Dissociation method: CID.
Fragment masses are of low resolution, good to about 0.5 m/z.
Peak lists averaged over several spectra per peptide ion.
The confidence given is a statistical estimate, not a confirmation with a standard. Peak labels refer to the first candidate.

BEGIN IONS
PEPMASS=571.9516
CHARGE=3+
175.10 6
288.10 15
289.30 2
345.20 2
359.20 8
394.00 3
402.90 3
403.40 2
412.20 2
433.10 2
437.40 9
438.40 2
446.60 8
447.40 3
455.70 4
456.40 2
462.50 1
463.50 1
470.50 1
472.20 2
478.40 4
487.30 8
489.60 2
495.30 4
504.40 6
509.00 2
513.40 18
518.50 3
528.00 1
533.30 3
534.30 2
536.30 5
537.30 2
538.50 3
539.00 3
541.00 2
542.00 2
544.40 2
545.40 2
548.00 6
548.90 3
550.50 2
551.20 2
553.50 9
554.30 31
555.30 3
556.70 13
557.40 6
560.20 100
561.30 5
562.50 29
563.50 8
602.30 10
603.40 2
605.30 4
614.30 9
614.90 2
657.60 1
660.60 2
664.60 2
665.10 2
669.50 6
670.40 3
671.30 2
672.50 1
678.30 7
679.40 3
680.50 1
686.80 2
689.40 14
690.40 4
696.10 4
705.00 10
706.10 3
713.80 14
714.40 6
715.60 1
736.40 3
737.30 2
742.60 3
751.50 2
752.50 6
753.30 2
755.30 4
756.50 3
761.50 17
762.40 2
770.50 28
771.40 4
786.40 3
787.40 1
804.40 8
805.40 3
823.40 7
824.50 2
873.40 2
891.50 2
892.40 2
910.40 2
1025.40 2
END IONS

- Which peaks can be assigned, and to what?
  m/z 175.10: y1 +R
m/z 288.10: y2 +I
m/z 359.20: y3 +A
m/z 487.30: y4 +Q
m/z 602.30: y5 +D
m/z 689.40: y6 +S
m/z 804.40: y7 +D
m/z 891.50: y8 +S
m/z 751.50: y14²⁺
m/z 736.40: b7
m/z 823.40: b8 +S
m/z 412.20: b8²⁺
m/z 910.40: b9 +S
m/z 455.70: b9²⁺
m/z 513.40: b10²⁺ +D
m/z 556.70: b11²⁺ +S
m/z 614.30: b12²⁺ +D
m/z 678.30: b13²⁺ +Q
m/z 713.80: b14²⁺ +A
m/z 770.50: b15²⁺ +I
m/z 786.40: y7-H2O
m/z 437.40: y8-H2O²⁺
m/z 705.00: b14-H2O²⁺
m/z 761.50: b15-H2O²⁺
m/z 446.60: y8²⁺ or b9-H2O²⁺
m/z 603.40: y5 13C
m/z 690.40: y6 13C
m/z 787.40: y7-H2O 13C
m/z 824.50: b8 13C

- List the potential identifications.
  1) VIHLSEGSSDSDQAIR, 99%

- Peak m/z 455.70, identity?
  The peak at m/z 455.70 comes from b9²⁺, that is, the first 9 residues (VIHLSEGSS), charge 2+.